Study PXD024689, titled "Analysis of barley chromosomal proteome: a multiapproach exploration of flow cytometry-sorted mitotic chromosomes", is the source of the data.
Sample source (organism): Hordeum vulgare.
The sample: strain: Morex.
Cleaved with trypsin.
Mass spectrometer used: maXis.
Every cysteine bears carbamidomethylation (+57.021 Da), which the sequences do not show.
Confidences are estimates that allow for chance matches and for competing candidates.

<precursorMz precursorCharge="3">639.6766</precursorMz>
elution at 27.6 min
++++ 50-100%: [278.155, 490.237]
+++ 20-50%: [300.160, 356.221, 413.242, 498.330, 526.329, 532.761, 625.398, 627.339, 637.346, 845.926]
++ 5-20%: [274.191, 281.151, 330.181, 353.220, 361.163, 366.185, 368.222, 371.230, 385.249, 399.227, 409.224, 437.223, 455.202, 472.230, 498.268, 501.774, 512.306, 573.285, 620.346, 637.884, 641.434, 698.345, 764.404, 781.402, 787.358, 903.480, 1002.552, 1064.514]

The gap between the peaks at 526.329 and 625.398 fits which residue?
That is a gap of 99.069, so it matches valine (V) (residue mass 99.068).

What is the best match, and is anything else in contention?
1. LIEGLVLDHGSRHPDMK (almost certain)

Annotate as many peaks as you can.
y2 at 278.155 | y4 at 490.237 | y9 at 1064.514 | y9++ at 532.761 | y14++ at 781.402 | y15++ at 845.926 | b3 at 356.221 | b4 at 413.242 | b5 at 526.329 | b6 at 625.398 | y4-H2O at 472.230 | a4 at 385.249 | a5 at 498.330 | internal IEG at 300.160 | internal EGLV at 399.227

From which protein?
T-complex protein 1 subunit zeta (LOC123406375, A0A8I6YZB3), residues 209 to 225.